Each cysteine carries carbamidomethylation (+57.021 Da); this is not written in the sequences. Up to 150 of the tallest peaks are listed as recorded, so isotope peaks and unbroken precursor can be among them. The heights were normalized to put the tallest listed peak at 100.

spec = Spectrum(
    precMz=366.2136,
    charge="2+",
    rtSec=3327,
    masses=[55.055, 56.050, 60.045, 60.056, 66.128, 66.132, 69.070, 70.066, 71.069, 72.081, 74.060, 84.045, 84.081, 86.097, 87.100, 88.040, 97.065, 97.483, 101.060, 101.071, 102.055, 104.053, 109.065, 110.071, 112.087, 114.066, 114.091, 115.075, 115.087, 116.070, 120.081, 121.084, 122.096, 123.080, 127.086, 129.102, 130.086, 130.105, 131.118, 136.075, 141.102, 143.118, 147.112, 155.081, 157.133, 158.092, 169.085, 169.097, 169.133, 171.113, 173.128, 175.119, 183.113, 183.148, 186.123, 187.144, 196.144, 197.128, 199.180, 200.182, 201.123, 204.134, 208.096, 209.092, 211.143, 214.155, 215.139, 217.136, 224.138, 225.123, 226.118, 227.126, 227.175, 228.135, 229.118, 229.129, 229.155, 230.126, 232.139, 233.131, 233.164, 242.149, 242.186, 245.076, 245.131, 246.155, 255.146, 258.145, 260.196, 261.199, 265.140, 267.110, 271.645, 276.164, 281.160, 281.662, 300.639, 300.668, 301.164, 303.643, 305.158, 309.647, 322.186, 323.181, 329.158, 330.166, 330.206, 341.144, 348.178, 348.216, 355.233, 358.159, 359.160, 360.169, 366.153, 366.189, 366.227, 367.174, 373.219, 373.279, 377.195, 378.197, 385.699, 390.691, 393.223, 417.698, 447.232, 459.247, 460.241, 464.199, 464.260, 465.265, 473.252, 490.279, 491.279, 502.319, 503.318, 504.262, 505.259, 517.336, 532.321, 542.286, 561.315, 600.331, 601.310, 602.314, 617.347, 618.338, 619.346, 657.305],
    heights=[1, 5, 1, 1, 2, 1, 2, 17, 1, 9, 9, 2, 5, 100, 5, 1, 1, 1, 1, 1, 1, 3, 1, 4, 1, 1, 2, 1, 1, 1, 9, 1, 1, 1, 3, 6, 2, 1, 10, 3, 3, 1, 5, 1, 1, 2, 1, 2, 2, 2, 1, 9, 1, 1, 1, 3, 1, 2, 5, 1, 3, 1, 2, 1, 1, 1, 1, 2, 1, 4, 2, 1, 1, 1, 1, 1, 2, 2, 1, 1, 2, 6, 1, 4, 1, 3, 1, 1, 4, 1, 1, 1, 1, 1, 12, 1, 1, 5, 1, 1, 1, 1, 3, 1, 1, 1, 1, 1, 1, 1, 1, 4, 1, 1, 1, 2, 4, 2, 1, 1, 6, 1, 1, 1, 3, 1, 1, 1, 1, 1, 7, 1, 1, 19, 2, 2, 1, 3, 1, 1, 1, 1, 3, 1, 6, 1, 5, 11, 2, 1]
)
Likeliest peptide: LGPAAFR
Assignment confidence: 98%
Modified residues: none; Elemental formula: C34H54N10O8; Monoisotopic mass: 730.4126 Da; Mass error: +0.1 ppm; Matched intensity: 49%; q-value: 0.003; Source protein: ATPase family gene 2 protein homolog B (Afg2b, A0A7N9VSG0); Neutral mass: 730.413 Da; Order taken from the database: none
Peaks accounted for: 70.066 is P immonium, 71.069 is P immonium 13C, 86.097 is L/I immonium, 87.100 is L/I immonium 13C, 112.087 is R-NH3 immonium, 120.081 is F immonium, 121.084 is F immonium 13C, 127.086 is internal GP-CO, 141.102 is internal PA-CO, 143.118 is a2+, 155.081 is internal GP, 158.092 is y1-NH3+, 169.097 is internal PA, 171.113 is b2+, 175.119 is y1+, 226.118 is internal GPA, 281.160 is y5++, 281.662 is y5++ 13C, 305.158 is y2-NH3+, 322.186 is y2+, 393.223 is y3+, 447.232 is y4-NH3+, 464.260 is y4+, 465.265 is y4+ 13C, 561.315 is y5+, 601.310 is y6-NH3+, 602.314 is y6-NH3+ 13C, 618.338 is y6+, 619.346 is y6+ 13C

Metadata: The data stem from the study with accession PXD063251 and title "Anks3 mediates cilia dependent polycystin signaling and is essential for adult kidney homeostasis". Taxonomy: Mus musculus. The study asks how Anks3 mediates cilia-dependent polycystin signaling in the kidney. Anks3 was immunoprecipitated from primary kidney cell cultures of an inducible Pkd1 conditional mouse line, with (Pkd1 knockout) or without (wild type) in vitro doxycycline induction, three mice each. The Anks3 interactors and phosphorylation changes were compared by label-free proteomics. Recorded for this sample: strain: Pkd1 flox/flox; Pax8rtTA; TetOCre; material: primary kidney cell culture; extract: anti-Anks3 immunoprecipitate, 75 kDa gel band. Digestion enzyme: trypsin. Run on Q Exactive Plus.